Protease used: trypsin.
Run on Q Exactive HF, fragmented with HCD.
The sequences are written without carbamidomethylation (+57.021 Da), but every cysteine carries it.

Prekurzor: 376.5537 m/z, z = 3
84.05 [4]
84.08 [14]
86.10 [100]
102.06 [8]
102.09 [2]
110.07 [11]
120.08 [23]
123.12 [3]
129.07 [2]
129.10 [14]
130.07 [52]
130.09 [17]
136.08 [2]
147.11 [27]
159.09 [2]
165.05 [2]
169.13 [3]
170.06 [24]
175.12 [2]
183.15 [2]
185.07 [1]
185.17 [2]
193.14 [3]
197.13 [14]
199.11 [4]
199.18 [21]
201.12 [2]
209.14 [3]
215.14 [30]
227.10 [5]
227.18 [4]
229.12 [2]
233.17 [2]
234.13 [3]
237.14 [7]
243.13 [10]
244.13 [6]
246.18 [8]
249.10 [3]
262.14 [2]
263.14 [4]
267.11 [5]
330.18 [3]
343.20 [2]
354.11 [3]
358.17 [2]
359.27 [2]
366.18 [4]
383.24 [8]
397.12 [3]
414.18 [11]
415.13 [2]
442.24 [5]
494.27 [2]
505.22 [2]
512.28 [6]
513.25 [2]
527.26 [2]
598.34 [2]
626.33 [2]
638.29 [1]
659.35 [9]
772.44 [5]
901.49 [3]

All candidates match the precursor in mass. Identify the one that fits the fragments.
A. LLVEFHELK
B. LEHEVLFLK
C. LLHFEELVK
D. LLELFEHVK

D
Number of matched b and y ions: 3 for A, 2 for B, 5 for C and 8 for D.

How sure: 99%
Annotated peaks:
y1	147.11
y2	246.18
y3	383.24
y4	512.28
y5	659.35
y5²⁺	330.18
y6	772.44
b2	227.18
y1-H2O	129.10
y1-NH3	130.09
y4-H2O	494.27
y7-H2O²⁺	442.24
a2	199.18
internal HV-CO	209.14
internal LE-CO	215.14
internal HV	237.14
internal LE	243.13
internal EH-H2O	249.10
internal EH	267.11
internal EHV	366.18
internal FEH	414.18
E-H2O immonium	84.05
K-NH3 immonium	84.08
L/I immonium	86.10
E immonium	102.06
H immonium	110.07
F immonium	120.08